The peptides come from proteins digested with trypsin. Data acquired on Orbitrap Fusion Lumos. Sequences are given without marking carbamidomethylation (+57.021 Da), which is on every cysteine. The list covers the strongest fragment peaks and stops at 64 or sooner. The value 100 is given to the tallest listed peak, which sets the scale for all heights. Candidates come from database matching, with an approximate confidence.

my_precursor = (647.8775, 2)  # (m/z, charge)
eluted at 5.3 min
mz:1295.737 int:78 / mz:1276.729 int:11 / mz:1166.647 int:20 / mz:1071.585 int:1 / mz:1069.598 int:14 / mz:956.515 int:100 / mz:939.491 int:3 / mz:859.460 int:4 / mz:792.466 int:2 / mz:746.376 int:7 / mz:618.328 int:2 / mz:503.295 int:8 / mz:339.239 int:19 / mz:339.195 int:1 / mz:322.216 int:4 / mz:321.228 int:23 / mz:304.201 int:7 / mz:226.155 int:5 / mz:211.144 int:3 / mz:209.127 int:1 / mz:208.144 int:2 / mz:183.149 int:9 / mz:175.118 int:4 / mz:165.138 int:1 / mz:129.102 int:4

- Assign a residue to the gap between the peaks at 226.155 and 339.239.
  The observed gap, 113.084, agrees with the residue mass of leucine or isoleucine (L/I), 113.084.

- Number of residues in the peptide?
  The peptide has 11 residues.

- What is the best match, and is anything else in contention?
  1. KPIPLQDQTVR, probability 99%

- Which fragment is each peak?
  175.118 [y1] | 503.295 [y4] | 618.328 [y5] | 746.376 [y6] | 859.460 [y7] | 956.515 [y8] | 1069.598 [y9] | 1166.647 [y10] | 226.155 [b2] | 339.239 [b3] | 792.466 [b7] | 939.491 [y8-NH3] | 208.144 [b2-H2O] | 209.127 [b2-NH3] | 321.228 [b3-H2O] | 322.216 [b3-NH3] | 183.149 [internal PI-CO] | 211.144 [internal PI]

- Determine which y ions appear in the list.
  y1, y4, y5, y6, y7, y8, y9 and y10.

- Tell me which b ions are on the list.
  b2, b3 and b7.

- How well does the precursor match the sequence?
  The m/z should be 647.8775 in theory, so the error is 0.0 ppm.